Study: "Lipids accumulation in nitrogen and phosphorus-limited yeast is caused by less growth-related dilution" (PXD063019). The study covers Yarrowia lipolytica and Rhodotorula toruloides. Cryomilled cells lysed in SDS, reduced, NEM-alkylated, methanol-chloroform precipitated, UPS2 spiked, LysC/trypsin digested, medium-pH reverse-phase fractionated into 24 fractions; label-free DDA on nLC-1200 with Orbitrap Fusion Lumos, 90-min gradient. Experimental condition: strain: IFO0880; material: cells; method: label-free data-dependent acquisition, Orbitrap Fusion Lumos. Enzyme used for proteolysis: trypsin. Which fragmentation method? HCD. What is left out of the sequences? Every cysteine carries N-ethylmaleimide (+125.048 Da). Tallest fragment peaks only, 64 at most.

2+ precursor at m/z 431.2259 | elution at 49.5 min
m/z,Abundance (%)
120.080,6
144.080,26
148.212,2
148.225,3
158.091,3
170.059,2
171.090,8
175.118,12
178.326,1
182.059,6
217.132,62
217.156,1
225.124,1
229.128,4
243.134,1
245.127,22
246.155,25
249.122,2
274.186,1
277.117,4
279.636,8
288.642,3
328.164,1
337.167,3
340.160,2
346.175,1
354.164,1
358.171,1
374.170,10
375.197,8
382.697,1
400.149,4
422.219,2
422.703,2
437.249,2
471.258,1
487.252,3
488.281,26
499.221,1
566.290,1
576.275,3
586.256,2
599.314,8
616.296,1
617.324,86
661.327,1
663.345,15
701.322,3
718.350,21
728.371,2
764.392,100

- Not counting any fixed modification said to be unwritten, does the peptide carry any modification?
  No, nothing to report.

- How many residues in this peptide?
  It contains 7 residues.

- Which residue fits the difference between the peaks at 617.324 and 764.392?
  That is a gap of 147.068, so it matches phenylalanine (F) (residue mass 147.068).

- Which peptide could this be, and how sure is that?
  PFELEAR
ID confidence: 0.99

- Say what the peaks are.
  [(120.080, "imm(F)"), (158.091, "y1-NH3"), (175.118, "y1"), (217.132, "a2"), (225.124, "int(EL-H2O)"), (229.128, "y2-NH3"), (243.134, "int(EL)"), (245.127, "b2"), (246.155, "y2"), (249.122, "int(FE-CO)"), (277.117, "int(FE)"), (346.175, "a3"), (358.171, "y3-NH3"), (374.170, "b3"), (375.197, "y3"), (382.697, "y6++"), (422.219, "parent-H2O++"), (471.258, "y4-NH3"), (487.252, "b4"), (488.281, "y4"), (599.314, "y5-H2O"), (616.296, "b5"), (617.324, "y5"), (764.392, "y6")]

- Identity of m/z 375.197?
  The peak at m/z 375.197 is y3: the last 3 residues (EAR), charge 1+.